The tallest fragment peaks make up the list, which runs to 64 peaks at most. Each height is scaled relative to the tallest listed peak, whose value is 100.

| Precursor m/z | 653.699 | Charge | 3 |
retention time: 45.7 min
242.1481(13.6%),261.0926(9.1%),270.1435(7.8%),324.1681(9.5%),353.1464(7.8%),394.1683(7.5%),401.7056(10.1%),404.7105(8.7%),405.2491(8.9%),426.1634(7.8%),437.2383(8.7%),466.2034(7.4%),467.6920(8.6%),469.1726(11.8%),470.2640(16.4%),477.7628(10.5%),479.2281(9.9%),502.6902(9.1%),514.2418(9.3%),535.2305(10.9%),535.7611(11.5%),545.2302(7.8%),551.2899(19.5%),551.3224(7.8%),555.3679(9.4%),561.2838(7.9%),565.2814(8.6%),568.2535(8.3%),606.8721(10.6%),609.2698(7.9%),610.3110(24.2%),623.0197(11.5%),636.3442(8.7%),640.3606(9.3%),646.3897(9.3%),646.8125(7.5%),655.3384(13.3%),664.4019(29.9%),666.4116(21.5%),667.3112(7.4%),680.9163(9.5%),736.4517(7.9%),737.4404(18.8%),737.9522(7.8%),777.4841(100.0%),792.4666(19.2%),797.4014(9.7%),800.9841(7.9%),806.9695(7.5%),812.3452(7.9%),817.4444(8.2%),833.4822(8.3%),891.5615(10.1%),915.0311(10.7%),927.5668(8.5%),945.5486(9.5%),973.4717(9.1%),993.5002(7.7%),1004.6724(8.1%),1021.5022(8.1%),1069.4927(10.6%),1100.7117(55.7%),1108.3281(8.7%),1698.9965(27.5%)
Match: MEVQLEEPLILLFEKK, 90%
Modified residues: none
Monoisotopic mass: 1958.0798 Da
Matched intensity: 33%
Cleavages seen: 6 of 15
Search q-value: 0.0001
Source protein: Chaperonin GroEL (groEL, B8H163)
Protein positions: 211-226
Neutral mass: 1958.075 Da
Stretches of unproven order: M1-E2, V3-Q4, L5-E7, P8-I10, F13-K16
Fragment annotation:
551.3224,y4
664.4019,y5
777.4841,y6
1100.7117,y9
736.4517,y12(2+)
1698.9965,y14
261.0926,b2
646.3897,y5-18
606.8721,y10-17(2+)
470.2640,internal-EVQL

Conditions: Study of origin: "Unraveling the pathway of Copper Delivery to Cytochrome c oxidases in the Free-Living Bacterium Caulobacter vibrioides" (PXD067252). Taxon: Caulobacter vibrioides NA1000. Sample details: strain: NA1000; material: whole cells. Digestion of the proteins employed trypsin. Instrument | timsTOF Pro.